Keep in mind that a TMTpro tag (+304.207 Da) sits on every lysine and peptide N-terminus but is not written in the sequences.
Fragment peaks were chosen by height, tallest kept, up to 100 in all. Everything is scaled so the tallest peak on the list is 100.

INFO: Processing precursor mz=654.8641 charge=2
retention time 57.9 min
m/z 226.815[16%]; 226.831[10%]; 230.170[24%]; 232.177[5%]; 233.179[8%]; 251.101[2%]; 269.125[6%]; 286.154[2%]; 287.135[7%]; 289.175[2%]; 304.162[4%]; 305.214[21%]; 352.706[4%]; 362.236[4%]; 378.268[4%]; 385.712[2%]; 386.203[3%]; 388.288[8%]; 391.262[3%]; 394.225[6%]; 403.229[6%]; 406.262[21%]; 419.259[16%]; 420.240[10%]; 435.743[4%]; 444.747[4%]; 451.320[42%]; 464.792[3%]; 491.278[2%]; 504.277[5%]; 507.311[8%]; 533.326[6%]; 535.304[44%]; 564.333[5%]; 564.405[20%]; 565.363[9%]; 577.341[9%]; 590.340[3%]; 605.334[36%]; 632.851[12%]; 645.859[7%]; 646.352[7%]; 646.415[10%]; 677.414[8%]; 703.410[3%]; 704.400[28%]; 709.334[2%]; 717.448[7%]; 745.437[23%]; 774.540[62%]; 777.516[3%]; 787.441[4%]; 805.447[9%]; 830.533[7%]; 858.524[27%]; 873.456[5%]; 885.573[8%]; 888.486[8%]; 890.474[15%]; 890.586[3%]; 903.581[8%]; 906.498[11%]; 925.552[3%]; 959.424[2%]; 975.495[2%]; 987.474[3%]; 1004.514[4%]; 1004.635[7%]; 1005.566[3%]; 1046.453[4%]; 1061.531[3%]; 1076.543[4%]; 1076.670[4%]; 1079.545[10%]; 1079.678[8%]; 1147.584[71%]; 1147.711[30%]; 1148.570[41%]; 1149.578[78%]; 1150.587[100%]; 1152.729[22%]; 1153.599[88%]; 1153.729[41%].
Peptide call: NWVTTVER
Probability correct: 99%
Chemical formula: C52[13C]7H94N14[15N]2O17 | Calculated monoisotopic mass: 1307.7158 Da | Error: -1.7 ppm | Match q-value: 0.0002 | Measured neutral mass: 1307.714 Da | Order taken from the database: E7-R8
Labelled peaks:
m/z 286.154: y2-H2O
m/z 287.135: y2-NH3
m/z 304.162: y2
m/z 305.214: cleaved tag
m/z 352.706: y6++
m/z 386.203: y3-NH3
m/z 391.262: a1
m/z 403.229: y3
m/z 419.259: b1
m/z 504.277: y4
m/z 577.341: a2
m/z 605.334: b2
m/z 645.859: parent-H2O++
m/z 646.352: parent-NH3++
m/z 704.400: b3
m/z 787.441: b4-H2O
m/z 805.447: b4
m/z 873.456: y7-NH3
m/z 888.486: b5-H2O
m/z 890.474: y7
m/z 906.498: b5
m/z 1005.566: b6
Probably co-isolated: STALLQSSYNYQER (3+, m/z 655.34): b3 564.333, b4 677.414, y7 959.424, y8 1046.453

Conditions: Enzyme used for proteolysis: trypsin. Recorded on Orbitrap Fusion Lumos.